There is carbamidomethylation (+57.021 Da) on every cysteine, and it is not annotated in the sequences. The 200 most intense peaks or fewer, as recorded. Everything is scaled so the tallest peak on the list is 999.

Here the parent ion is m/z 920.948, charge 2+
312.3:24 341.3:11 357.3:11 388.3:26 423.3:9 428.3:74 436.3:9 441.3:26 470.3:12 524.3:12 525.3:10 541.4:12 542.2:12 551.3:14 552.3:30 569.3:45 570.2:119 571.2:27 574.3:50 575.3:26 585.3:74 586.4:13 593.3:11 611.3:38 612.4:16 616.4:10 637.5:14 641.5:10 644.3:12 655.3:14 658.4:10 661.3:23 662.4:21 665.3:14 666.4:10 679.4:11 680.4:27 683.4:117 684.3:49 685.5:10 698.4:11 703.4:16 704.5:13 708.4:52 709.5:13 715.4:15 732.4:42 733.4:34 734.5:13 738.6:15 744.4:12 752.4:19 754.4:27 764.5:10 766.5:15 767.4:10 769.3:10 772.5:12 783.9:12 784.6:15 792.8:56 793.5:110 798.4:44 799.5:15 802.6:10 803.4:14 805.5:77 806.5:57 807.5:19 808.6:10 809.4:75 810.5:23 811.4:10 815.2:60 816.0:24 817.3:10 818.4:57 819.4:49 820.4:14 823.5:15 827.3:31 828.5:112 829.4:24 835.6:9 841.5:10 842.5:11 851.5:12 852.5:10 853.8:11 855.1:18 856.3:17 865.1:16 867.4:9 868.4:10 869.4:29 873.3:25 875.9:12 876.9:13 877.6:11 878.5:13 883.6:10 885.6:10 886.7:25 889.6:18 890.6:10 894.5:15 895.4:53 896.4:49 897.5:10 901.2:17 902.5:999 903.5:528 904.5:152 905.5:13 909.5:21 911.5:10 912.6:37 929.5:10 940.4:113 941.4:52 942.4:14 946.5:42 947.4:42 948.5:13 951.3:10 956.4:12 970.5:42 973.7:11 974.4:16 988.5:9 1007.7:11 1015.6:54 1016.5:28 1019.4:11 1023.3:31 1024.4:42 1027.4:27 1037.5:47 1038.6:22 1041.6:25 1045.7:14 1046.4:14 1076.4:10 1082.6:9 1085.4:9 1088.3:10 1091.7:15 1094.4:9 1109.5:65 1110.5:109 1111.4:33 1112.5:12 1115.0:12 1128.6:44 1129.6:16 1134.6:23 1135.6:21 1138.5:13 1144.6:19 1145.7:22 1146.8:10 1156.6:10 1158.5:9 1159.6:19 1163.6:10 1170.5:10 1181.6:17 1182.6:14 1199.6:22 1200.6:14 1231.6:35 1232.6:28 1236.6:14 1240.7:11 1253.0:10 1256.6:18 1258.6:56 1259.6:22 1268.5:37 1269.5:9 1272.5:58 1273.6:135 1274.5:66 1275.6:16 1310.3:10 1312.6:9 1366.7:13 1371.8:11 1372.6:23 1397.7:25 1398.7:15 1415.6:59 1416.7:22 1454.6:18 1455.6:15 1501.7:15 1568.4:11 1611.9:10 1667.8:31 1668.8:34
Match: IVQEVYYQDEWNVR [90%]
Modifications: none
Elemental formula: C84H121N21O26
Cleavages seen: 6 of 13
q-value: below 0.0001
Observed mass: 1839.881 Da
Residues the ladder does not order: I1-V5, D9-E10, N12-R14
Peak labels: 388.3 y3, 552.3 b5-NH3, 569.3 b5, 574.3 y4, 575.3 y4+i, 732.4 b6, 818.4 y6, 895.4 b7, 946.5 y7, 1109.5 y8, 1110.5 a9, 1272.5 y9

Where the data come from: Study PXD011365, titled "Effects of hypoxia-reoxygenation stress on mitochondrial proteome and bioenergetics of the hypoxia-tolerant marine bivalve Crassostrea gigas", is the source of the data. The material is from Magallana gigas. Sample conditions: material: gill mitochondria; extract: phosphoprotein-enriched mitochondrial proteins. The enzyme used for digestion was trypsin. The fragment scans are low resolution (about ±0.5 m/z).